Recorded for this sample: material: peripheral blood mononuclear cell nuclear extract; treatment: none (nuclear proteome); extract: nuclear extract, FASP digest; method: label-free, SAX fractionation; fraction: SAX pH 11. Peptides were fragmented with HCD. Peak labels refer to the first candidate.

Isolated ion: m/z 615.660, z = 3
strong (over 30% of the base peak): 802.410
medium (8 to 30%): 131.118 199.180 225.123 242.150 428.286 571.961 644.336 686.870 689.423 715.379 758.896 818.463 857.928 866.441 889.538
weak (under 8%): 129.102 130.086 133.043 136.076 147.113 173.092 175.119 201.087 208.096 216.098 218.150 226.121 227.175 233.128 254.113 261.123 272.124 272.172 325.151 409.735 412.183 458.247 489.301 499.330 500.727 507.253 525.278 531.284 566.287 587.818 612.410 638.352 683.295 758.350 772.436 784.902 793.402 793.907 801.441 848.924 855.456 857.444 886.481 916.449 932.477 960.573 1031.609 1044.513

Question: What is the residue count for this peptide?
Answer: A total of 16 residues.

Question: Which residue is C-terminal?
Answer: R, that is, arginine.

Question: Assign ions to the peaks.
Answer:
| m/z | ion |
|---|---|
| 175.119 | y1 |
| 272.172 | y2 |
| 818.463 | y6 |
| 409.735 | y6 2+ |
| 531.284 | y8 2+ |
| 587.818 | y9 2+ |
| 686.870 | y11 2+ |
| 715.379 | y12 2+ |
| 758.896 | y13 2+ |
| 802.410 | y14 2+ |
| 866.441 | y15 2+ |
| 242.150 | b2 |
| 801.441 | y6-NH3 |
| 458.247 | y7-H2O 2+ |
| 1044.513 | y8-NH3 |
| 793.402 | y14-H2O 2+ |
| 793.907 | y14-NH3 2+ |
| 857.444 | y15-H2O 2+ |
| 857.928 | y15-NH3 2+ |
| 225.123 | b2-NH3 |
| 216.098 | internal QS |
| 136.076 | Y immonium |

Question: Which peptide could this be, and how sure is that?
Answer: IQSSGPTIQDYLNRPR (0.99)

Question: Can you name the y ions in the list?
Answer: y1, y2, y6, y8, y9, y11, y12, y13, y14 and y15.

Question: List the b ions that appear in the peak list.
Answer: b2.

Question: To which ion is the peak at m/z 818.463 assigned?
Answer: The annotation at m/z 818.463 is y6, which stands for the last 6 residues (YLNRPR), charge 1+.

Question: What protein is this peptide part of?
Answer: Protein FAM133B (FAM133B, Q5BKY9), residues 23 to 38.